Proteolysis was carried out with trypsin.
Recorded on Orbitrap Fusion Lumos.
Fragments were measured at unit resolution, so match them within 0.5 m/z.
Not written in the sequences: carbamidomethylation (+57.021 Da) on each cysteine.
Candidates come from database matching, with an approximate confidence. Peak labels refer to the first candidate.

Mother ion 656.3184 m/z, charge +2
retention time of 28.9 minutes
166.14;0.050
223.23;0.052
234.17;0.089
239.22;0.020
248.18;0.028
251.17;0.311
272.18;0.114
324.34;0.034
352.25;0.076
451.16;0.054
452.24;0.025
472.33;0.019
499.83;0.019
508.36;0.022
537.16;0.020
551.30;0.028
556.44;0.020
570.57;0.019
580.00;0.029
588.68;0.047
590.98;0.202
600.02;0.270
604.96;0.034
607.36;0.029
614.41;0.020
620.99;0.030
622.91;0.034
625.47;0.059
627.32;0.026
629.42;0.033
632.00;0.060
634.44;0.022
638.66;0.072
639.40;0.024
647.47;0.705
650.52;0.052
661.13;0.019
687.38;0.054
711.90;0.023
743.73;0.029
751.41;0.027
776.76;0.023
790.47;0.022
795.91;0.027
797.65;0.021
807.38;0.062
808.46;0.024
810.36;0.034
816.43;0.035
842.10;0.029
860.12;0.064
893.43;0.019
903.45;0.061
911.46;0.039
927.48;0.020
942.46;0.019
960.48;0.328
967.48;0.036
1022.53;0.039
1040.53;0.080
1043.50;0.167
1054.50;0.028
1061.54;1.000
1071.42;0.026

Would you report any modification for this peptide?
Negative.

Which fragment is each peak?
| m/z | ion |
|---|---|
| 272.18 | y2 +PR |
| 472.33 | y4 +AE |
| 687.38 | y6 +SQ |
| 816.43 | y7 +E |
| 903.45 | y8 +S |
| 960.48 | y9 +G |
| 1061.54 | y10 +T |
| 600.02 | y11++ +H |
| 251.17 | b2 +LH |
| 352.25 | b3 +T |
| 625.47 | b6 +GSE |
| 911.46 | b9 +SQA |
| 1040.53 | b10 +E |
| 942.46 | y9-H2O |
| 1043.50 | y10-H2O |
| 590.98 | y11-H2O++ |
| 234.17 | b2-NH3 |
| 607.36 | b6-H2O |
| 893.43 | b9-H2O |
| 1022.53 | b10-H2O |
| 223.23 | a2 |
| 324.34 | a3 |
| 647.47 | precursor-H2O++ |

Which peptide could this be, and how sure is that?
LHTGSESQAEPR
Conf.: confident

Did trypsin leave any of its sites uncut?
It has none.

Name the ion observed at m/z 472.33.
The signal at m/z 472.33 is annotated y4: the last 4 residues (AEPR), charge 1+.